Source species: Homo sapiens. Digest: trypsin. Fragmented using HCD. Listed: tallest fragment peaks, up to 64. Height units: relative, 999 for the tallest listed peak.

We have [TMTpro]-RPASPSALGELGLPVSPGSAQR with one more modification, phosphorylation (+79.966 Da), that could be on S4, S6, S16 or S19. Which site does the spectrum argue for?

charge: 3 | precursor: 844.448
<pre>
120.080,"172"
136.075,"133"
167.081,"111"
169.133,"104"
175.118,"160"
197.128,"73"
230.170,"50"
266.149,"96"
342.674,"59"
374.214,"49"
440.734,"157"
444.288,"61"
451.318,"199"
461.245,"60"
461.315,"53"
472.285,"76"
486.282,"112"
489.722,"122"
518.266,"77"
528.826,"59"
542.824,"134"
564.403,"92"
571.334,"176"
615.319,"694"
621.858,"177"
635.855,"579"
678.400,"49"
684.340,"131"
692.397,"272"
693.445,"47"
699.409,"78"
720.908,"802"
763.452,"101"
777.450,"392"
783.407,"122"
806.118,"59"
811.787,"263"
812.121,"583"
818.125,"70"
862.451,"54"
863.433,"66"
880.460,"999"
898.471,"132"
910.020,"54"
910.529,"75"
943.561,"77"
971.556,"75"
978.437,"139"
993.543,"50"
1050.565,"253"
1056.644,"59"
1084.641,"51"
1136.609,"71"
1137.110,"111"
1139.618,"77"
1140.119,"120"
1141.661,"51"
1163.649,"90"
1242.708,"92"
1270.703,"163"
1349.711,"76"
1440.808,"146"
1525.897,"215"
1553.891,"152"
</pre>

The answer is S16, corresponding to [TMTpro]-RPASPSALGELGLPVS[Phospho]PGSAQR. y(4) at 461.245, y(5) at 518.266 and y(6) at 615.319: consistent with S16, not with S19. ion(s): b(10)++ at 635.855, b(12)++ at 720.908 and b(13)++ at 777.450 | fits: S16 | does not fit: S6. With the modification on S16 there is a fit to b(10)++ at 635.855, b(12)++ at 720.908 and b(13)++ at 777.450; with it on S4 there is not.

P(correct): 99%
Peak identities: [(175.118, "y(1)"), (374.214, "y(3)"), (461.245, "y(4)"), (518.266, "y(5)"), (615.319, "y(6)"), (978.437, "y(9)"), (489.722, "y(9)++"), (461.315, "b(1)"), (971.556, "b(7)"), (486.282, "b(7)++"), (1084.641, "b(8)"), (542.824, "b(8)++"), (1141.661, "b(9)"), (571.334, "b(9)++"), (1270.703, "b(10)"), (635.855, "b(10)++"), (692.397, "b(11)++"), (1440.808, "b(12)"), (720.908, "b(12)++"), (1553.891, "b(13)"), (777.450, "b(13)++"), (684.340, "y(7)-H3PO4"), (342.674, "y(7)-H3PO4++"), (783.407, "y(8)-H3PO4"), (880.460, "y(9)-H3PO4"), (440.734, "y(9)-H3PO4++"), (993.543, "y(10)-H3PO4"), (1050.565, "y(11)-H3PO4"), (1163.649, "y(12)-H3PO4"), (1349.711, "y(14)-H3PO4"), (699.409, "b(4)-NH3"), (910.020, "b(16)-H3PO4++"), (943.561, "a(7)"), (1056.644, "a(8)"), (1242.708, "a(10)"), (1525.897, "a(13)"), (811.787, "p-H3PO4+++"), (169.133, "PV-CO internal"), (197.128, "PV internal"), (812.121, "p-H3PO4+++ iso1"), (910.529, "b(16)-H3PO4++ iso1")]